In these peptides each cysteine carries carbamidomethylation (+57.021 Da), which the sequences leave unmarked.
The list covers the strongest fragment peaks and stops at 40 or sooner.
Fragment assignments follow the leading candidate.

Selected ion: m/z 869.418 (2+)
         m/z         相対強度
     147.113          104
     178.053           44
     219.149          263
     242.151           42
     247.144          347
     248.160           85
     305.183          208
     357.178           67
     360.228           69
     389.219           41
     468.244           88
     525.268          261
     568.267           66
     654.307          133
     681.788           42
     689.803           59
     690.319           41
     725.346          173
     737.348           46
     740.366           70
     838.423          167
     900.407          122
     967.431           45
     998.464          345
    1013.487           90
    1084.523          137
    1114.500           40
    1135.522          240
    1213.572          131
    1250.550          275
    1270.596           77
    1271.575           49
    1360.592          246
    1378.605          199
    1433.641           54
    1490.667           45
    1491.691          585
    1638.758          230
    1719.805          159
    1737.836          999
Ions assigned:
147.113	y1
219.149	a2
242.151	internal-LQ
247.144	b2
248.160	y2
305.183	y3
357.178	internal-LQD
360.228	b3
389.219	internal-FLQ
468.244	y4
525.268	y5
568.267	y10²⁺
654.307	y6
689.803	y12²⁺
725.346	y7
737.348	y13-H2O²⁺
740.366	b6
838.423	y8
900.407	b7
998.464	y9
1013.487	b8
1084.523	b9
1135.522	y10
1213.572	b10
1250.550	y11
1270.596	b11
1360.592	y12-H2O
1378.605	y12
1433.641	b12
1490.667	b13
1491.691	y13
1638.758	y14
1737.836	precursor
Proposed peptide: VFLQDHCLAEGYGTK
Match confidence: secure, 99%
PTMs: only the fixed ones | Elemental formula: C77H116N20O24S | Theoretical neutral mass: 1736.8192 Da | Bond coverage: 14 of 14 | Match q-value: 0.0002 | Protein: NF-kappa-B-repressing factor (Nkrf, Q8BY02) | Order not shown by the fragments: none

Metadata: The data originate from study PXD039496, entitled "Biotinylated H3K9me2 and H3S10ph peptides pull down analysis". Species: Mus musculus. Sample details: strain: EGFP-SSC cell line; material: spermatogonial stem cell lysate; treatment: H3K9me2 peptide bait; time: 48 h differentiation co-culture; extract: biotin-streptavidin peptide pull-down, on-bead digest. Peptides were generated by digestion with trypsin. Run on Orbitrap Fusion Lumos. Fragment peaks have been charge-reduced to 1+ wherever their charge could be determined.